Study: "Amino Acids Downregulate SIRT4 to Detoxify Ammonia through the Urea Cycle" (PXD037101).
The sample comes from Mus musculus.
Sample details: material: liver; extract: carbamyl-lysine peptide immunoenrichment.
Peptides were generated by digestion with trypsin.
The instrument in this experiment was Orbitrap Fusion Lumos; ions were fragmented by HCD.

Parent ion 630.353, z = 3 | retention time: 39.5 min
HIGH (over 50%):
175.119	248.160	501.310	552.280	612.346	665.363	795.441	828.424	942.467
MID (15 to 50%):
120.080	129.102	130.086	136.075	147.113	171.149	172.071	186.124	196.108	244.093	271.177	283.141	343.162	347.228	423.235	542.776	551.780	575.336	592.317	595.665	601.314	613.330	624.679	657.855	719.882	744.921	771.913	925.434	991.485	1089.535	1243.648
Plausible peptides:
* NK(+57.02)TSDRLETVILDVTK: 55%
* (+57.02)-NKTSDRLETVILDVTK: 35%
The site of the modification is ambiguous.
Assignments under the best match:
  129.10 y1-H2O
  130.09 y1-NH3
  147.11 y1
  248.16 y2
  283.14 b2-NH3
  347.23 y3
  542.78 b9-H2O++
  551.78 b9++
  575.34 y5
  592.32 b10-H2O++
  601.31 b10++
  624.68 precursor-NH3+++
  657.86 b11++
  744.92 y13++
  771.91 b13++
  795.44 y14++